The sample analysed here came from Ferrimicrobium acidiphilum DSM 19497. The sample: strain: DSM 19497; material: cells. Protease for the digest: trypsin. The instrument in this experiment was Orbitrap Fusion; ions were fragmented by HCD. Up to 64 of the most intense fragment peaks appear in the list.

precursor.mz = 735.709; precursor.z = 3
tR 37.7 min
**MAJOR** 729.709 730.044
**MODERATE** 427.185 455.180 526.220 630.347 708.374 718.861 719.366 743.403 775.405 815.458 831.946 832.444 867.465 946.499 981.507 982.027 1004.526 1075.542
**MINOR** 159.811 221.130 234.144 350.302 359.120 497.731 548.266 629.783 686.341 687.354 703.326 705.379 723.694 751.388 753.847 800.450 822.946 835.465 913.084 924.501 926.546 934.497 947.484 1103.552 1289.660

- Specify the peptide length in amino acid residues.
  A total of 20 residues.

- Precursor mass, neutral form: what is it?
  Take the m/z, subtract 1.00728, multiply what remains by 3, and you get 2204.105 Da.

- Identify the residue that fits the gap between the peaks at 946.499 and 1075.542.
  Observed difference: 129.043. Matching residue: glutamate (E). Residue mass: 129.043.

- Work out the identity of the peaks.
  234.144 → y2 +SK
630.347 → y6
815.458 → y8 +GK
946.499 → y9 +M
1075.542 → y10 +E
1289.660 → y12 +TL
718.861 → y13^2 +M[Oxidation]
775.405 → y14^2 +L
831.946 → y15^2 +L
867.465 → y16^2 +A
981.507 → y18^2 +DL
359.120 → b3 +QDD
743.403 → y14-64^2
822.946 → y15-18^2
835.465 → y16-64^2
455.180 → b4-17
526.220 → b5-17
751.388 → b7-18
729.709 → precursor-18^3
730.044 → precursor-17^3
719.366 → y13^2 isotope
832.444 → y15^2 isotope

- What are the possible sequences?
  QDDLALLM[Oxidation]TLEMGKPVAESK 99%

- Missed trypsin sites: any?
  Zero.

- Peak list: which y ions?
  y2, y6, y8, y9, y10, y12, y13, y14, y15, y16 and y18.